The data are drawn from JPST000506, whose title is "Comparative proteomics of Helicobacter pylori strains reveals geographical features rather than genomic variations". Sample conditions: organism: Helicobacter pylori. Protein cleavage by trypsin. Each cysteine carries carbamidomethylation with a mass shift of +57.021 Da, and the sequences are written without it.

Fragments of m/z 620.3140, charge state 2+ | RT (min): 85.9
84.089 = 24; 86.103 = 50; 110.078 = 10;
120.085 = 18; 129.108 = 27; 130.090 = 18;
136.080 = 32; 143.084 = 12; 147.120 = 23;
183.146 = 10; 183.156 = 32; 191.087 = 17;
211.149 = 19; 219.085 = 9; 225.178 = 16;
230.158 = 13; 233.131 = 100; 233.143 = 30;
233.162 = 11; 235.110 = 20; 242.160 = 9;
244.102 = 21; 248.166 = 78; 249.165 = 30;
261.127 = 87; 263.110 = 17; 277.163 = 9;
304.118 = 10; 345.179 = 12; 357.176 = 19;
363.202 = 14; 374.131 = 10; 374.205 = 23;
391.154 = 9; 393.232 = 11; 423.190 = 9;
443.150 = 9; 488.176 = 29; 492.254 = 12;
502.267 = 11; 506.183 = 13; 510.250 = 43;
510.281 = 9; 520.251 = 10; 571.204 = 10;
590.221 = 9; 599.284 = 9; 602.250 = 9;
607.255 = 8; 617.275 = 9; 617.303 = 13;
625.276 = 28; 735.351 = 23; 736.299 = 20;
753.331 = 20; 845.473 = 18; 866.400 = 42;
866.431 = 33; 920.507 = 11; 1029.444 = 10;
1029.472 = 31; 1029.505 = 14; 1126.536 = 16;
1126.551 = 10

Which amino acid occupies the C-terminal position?
Lysine, i.e. K.

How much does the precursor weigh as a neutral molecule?
Using (m/z − 1.00728) × 2, the mass is 1238.613 Da.

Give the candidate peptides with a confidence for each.
IPYLQDFDTK
Match confidence: 0.99

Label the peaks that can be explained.
130.090: y1-NH3; 183.146: a2; 211.149: b2; 230.158: y2-H2O; 248.166: y2; 249.165: y2 13C; 345.179: y3-H2O; 357.176: internal-LQD; 374.205: b3; 391.154: internal-QDF; 492.254: y4-H2O; 502.267: internal-PYLQ; 506.183: internal-QDFD; 510.250: y4; 607.255: y5-H2O; 625.276: y5; 735.351: y6-H2O; 736.299: y6-NH3; 753.331: y6; 866.431: y7; 1029.505: y8; 1126.536: y9

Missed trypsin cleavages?
No site was missed.

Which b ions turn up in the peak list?
b2 and b3.